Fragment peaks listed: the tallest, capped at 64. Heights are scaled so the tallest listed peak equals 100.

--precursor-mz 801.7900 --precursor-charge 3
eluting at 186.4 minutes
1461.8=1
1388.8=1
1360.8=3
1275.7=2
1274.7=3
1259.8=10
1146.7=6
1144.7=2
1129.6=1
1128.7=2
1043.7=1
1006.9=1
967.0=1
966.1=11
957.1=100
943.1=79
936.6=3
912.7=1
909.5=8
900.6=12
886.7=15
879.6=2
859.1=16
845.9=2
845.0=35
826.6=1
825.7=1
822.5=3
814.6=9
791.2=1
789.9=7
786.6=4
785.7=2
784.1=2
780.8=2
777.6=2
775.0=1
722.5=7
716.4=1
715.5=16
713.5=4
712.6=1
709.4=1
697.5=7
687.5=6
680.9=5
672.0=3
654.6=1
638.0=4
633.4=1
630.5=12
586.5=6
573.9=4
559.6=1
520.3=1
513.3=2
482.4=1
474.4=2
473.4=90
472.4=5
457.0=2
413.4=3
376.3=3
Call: [TMT6plex]-GSYGDLGGPIITTQVT[Formyl]IPK[TMT6plex] (prob. 0.90)
Modified residues: a TMT 6/10/11-plex tag on the N-terminus, formylation on T16 and a TMT 6/10/11-plex tag on K19 | Elemental formula: C103[13C]8H181N23[15N]2O33 | Calculated monoisotopic mass: 2402.3463 Da | Precursor error: +0.8 ppm | Share of listed intensity explained: 67% | Bond coverage: 11 of 18 | From protein: Heterogeneous nuclear ribonucleoprotein K (HNRNPK, P61978)
Annotated peaks:
376.3,y1 +K[TMT6plex]
473.4,y2 +P
586.5,y3 +I
715.5,y4 +T[Formyl]
814.6,y5 +V
1144.7,y8 +TTQ
822.5,b6
936.6,b8 +GG
1146.7,b10 +PI
573.9,b10++
1259.8,b11 +I
630.5,b11++
1360.8,b12 +T
680.9,b12++
1461.8,b13 +T
845.0,b15++ +QV
909.5,b16++ +T[Formyl]
966.1,b17++ +I
697.5,y4-H2O
672.0,b12-H2O++
722.5,b13-H2O++
786.6,b14-H2O++
900.6,b16-H2O++
957.1,b17-H2O++
474.4,y2 isotope
716.4,y4 isotope

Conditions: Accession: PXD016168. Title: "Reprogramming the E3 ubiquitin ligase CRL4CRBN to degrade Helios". Sample: Homo sapiens. The sample: run type: fraction series; strain: Jurkat; material: cells; health: T-cell acute lymphoblastic leukemia cell line; time: 4 hours; tmt channels: vehicle (DMSO) x3, ALV1 1 µM, ALV2 1 µM; fraction: 14. Enzyme used for proteolysis: trypsin. Instrument: Orbitrap Fusion Lumos, CID. Low-resolution MS/MS; allow 0.5 m/z on fragment masses.